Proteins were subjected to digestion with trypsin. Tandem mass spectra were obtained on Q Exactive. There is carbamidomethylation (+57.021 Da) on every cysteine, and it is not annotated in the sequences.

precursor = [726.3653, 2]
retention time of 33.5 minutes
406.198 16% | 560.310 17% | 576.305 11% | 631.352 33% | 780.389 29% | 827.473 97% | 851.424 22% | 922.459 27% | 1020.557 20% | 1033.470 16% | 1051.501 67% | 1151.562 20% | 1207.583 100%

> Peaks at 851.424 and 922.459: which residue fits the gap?
A gap of 71.035 fits alanine (A), residue mass 71.037.

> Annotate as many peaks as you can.
406.198 y4, 576.305 y6, 780.389 y8, 851.424 y9, 922.459 y10, 1051.501 y11, 1207.583 y13

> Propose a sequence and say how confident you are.
MIGVEAAGFGLDSGK [secure, 99%]

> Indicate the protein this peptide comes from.
Tryptophan synthase beta chain 1, chloroplastic (TSB1, P14671), residues 330 to 344; number of other genes with the same peptide: 7.

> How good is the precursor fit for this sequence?
Calc. m/z 726.3636, error +2.4 ppm.

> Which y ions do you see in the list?
y4, y6, y8, y9, y10, y11 and y13.

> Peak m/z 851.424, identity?
What appears at m/z 851.424 is y9, namely the last 9 residues (AGFGLDSGK), charge 1+.